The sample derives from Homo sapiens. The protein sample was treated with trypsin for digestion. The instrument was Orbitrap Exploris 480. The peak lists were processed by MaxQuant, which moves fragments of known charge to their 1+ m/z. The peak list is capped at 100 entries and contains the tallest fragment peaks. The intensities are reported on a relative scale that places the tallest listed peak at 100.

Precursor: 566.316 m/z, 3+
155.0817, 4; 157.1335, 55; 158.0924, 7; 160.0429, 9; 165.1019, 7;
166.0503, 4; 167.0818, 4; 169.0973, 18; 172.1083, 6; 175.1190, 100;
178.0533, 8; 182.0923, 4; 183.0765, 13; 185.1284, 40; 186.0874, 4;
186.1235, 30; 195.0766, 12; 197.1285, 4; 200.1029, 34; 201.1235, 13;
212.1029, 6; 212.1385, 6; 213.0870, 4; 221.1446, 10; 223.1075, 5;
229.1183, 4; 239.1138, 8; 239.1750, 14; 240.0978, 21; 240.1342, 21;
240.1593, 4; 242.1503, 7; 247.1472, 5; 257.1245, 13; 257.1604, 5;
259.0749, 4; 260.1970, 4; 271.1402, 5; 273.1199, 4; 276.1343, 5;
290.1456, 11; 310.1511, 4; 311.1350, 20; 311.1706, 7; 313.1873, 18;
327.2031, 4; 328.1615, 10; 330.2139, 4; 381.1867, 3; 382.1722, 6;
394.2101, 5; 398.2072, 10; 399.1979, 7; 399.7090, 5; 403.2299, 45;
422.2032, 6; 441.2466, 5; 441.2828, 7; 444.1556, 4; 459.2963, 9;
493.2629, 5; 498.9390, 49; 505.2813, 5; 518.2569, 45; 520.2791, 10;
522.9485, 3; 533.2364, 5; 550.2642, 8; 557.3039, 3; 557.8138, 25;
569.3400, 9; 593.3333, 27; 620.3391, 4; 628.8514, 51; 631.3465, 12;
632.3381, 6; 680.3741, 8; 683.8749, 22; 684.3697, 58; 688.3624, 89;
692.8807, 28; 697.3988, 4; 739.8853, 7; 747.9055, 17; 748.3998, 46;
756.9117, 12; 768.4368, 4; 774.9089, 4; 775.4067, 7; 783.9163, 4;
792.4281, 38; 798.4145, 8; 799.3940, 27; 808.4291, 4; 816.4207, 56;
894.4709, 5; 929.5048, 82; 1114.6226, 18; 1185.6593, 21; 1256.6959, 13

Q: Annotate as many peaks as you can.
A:
- a2, 157.1335
- y1-NH3, 158.0924
- internal-AQ-CO, 172.1083
- y1, 175.1190
- b2, 185.1284
- internal-QG, 186.0874
- internal-AQ, 200.1029
- internal-ID-CO, 201.1235
- internal-ID, 229.1183
- internal-LQ, 242.1503
- internal-QQ, 257.1245
- internal-AK(+57.02), 257.1604
- internal-QAA, 271.1402
- y2-NH3, 273.1199
- y2, 290.1456
- b3, 313.1873
- internal-AQQ, 328.1615
- internal-AQQA, 399.1979
- y7-H2O++, 399.7090
- y3, 403.2299
- b4, 441.2466
- internal-AAK(+57.02)L, 441.2828
- y4, 518.2569
- y9++, 557.8138
- y10++, 593.3333
- y11-NH3++, 620.3391
- y11++, 628.8514
- y5, 631.3465
- y12-H2O++, 683.8749
- y12-NH3++, 684.3697
- y6, 688.3624
- y12++, 692.8807
- y13-H2O++, 747.9055
- y13-NH3++, 748.3998
- y13++, 756.9117
- b7, 768.4368
- y14-NH3++, 783.9163
- y14++, 792.4281
- y7-H2O, 798.4145
- y7-NH3, 799.3940
- y7, 816.4207
- y8, 929.5048
- y9, 1114.6226
- y10, 1185.6593
- y11, 1256.6959

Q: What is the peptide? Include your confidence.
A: IAQQAAK(+57.02)LQGIDLDR (0.90)

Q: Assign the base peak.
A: Ion y1 is the peak at m/z 175.1190: the last residue (R), charge 1+.

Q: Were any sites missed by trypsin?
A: Zero.

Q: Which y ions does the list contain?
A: y1, y2, y3, y4, y5, y6, y7, y8, y9, y10, y11, y12, y13 and y14.